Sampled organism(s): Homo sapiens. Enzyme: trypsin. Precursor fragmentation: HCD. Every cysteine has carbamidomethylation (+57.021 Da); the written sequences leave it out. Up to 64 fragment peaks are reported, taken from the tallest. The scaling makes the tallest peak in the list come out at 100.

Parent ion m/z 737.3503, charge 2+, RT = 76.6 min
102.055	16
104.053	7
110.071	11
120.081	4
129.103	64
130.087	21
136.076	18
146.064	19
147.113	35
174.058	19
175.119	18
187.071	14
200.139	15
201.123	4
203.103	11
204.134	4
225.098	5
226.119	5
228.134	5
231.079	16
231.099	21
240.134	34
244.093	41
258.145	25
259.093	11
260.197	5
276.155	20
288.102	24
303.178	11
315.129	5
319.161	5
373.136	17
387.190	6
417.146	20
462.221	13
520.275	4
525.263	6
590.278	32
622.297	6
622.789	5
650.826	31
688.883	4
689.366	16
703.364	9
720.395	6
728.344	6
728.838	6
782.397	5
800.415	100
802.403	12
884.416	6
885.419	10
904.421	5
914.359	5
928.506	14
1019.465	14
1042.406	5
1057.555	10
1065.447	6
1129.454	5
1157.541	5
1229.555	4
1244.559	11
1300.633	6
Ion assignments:
102.055: imm. E
104.053: imm. M
129.103: y1-H2O
130.087: y1-NH3
146.064: a1
147.113: y1
174.058: b1
187.071: int(GE)
231.079: b2
231.099: int(EE-CO)
244.093: int(GGE)
258.145: y2-H2O
259.093: int(EE)
276.155: y2
288.102: b3
315.129: int(GAGE)
373.136: int(GGEE)
387.190: y3-H2O
417.146: b4
462.221: y4
520.275: y10-H2O++
525.263: int(PIGAGE)
590.278: y6
650.826: y13++
703.364: y7
728.344: p-H2O++
728.838: p-NH3++
782.397: y8-H2O
800.415: y8
884.416: b8
928.506: y9
1057.555: y10
1300.633: y13
Candidates:
* [Acetyl]-MGGEEKPIGAGEEK | 0.99
Mods: acetylation on the N-terminus | Calculated monoisotopic mass: 1472.6817 Da | Explained intensity: 70% | Bond coverage: 11 of 13 | Measured neutral mass: 1472.686 Da | Residues whose order the peaks leave open: G9-A10, G11-E12